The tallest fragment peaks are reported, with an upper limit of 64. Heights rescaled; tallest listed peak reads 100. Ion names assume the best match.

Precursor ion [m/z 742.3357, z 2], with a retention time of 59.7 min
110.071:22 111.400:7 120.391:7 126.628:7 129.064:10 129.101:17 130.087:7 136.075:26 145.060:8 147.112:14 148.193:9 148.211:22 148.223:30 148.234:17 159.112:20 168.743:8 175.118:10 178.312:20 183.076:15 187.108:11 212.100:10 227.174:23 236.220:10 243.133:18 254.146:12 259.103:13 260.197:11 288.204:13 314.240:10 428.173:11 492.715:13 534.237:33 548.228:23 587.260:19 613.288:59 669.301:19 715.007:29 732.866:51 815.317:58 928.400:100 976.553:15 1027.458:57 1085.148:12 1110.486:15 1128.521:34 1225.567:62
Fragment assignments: 145.060 [b2], 175.118 [y1], 259.103 [b3], 587.260 [y4], 613.288 [y9^2], 815.317 [y5], 928.400 [y6], 1027.458 [y7], 1128.521 [y8], 1225.567 [y9]
What it could be:
- SGNPTVLC[Nethylmaleimide]PSC[Nethylmaleimide]R (near certain)
Modifications: N-ethylmaleimide on C8 and N-ethylmaleimide on C11; Share of listed intensity explained: 41%; Order not fixed by the main ion series: S1-G2, P9-C11

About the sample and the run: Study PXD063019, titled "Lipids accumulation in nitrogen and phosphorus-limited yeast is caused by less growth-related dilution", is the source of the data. The study's record names Yarrowia lipolytica and Rhodotorula toruloides. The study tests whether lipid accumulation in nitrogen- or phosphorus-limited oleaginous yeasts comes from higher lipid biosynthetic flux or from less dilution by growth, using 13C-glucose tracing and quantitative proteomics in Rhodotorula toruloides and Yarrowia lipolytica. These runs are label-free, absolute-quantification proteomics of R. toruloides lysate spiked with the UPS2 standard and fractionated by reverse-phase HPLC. Recorded for this sample: strain: IFO0880; material: cells; method: label-free data-dependent acquisition, Orbitrap Fusion Lumos. The proteins had been digested by trypsin. Fragmentation = HCD.